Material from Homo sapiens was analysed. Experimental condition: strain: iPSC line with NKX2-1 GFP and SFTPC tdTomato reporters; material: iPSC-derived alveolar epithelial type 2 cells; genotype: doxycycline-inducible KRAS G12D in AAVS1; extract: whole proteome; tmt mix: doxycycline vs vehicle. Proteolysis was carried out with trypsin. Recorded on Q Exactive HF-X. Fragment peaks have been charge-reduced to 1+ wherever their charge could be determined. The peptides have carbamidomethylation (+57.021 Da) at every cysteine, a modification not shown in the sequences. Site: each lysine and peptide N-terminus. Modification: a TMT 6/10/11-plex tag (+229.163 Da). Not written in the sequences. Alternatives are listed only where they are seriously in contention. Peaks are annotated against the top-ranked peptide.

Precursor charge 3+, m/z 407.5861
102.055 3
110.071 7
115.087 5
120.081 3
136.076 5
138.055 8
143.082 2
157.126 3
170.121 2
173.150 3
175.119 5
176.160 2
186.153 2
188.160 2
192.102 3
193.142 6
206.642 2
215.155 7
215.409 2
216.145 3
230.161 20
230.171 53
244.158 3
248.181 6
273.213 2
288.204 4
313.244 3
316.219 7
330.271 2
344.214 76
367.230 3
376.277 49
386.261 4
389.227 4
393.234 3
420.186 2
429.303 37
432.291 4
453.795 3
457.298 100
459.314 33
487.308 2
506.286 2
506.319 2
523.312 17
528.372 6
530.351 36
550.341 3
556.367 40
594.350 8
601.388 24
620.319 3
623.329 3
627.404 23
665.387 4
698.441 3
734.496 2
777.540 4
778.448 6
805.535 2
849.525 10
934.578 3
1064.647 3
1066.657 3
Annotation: 376.28 y1 +K | 523.31 y2 +M(ox) | 594.35 y3 +A | 665.39 y4 +A | 344.21 b1 +N | 457.30 b2 +I | 556.37 b3 +V | 627.40 b4 +A | 698.44 b5 +A | 459.31 y2-CH4SO | 506.29 y2-NH3 | 530.35 y3-CH4SO | 601.39 y4-CH4SO | 316.22 a1 | 429.30 a2 | 528.37 a3 | 115.09 int. AA-CO | 143.08 int. AA | 230.17 intact tag
Candidate: NIVAAM(ox)K, 99%
Molecular formula: C48[13C]8H99N11[15N]2O14S
Theoretical neutral mass: 1219.7364 Da
Precursor error: +0.0 ppm
Bond coverage: 6 of 6
From protein: Flavin reductase (NADPH) (BLVRB, P30043)
Residues: 93-99
Taxon: Homo sapiens
Order taken from the database: none